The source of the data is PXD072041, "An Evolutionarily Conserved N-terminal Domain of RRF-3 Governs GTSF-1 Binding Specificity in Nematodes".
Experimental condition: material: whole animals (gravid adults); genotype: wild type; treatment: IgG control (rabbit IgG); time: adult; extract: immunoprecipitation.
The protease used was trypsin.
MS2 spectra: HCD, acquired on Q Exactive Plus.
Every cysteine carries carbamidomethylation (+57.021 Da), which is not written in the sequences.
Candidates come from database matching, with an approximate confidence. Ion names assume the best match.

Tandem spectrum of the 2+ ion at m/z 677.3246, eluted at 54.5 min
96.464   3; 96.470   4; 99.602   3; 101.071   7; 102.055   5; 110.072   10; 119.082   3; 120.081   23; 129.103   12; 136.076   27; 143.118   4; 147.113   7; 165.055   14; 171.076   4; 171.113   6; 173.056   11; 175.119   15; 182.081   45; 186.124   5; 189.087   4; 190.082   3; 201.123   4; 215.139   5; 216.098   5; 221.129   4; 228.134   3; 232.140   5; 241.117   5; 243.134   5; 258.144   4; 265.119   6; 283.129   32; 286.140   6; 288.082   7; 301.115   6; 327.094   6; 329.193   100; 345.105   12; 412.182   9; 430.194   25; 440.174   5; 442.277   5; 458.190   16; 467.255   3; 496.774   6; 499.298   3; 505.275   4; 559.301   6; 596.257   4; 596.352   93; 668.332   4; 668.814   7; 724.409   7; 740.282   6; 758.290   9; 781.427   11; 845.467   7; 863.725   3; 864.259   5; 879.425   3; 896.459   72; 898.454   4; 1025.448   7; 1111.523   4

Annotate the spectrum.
[(101.071, "imm Q"), (143.118, "int. GL-28"), (171.113, "int. GL"), (173.056, "b2"), (175.119, "y1"), (232.140, "y2"), (286.140, "int. DGL"), (288.082, "b3"), (301.115, "int. N[Deamidated]GQ"), (327.094, "b4-18"), (329.193, "y3"), (345.105, "b4"), (430.194, "a5"), (440.174, "b5-18"), (442.277, "y4"), (458.190, "b5"), (499.298, "y5"), (505.275, "y10^2+"), (596.352, "y6"), (668.814, "precursor-17^2+"), (724.409, "y7"), (740.282, "b8-18"), (758.290, "b8"), (781.427, "y8"), (879.425, "y9-17"), (896.459, "y9"), (1025.448, "b11")]

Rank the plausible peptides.
GDDGLN[Deamidated]GQPGLPGR (prob. 0.99)

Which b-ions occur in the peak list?
b2, b3, b4, b5, b8 and b11.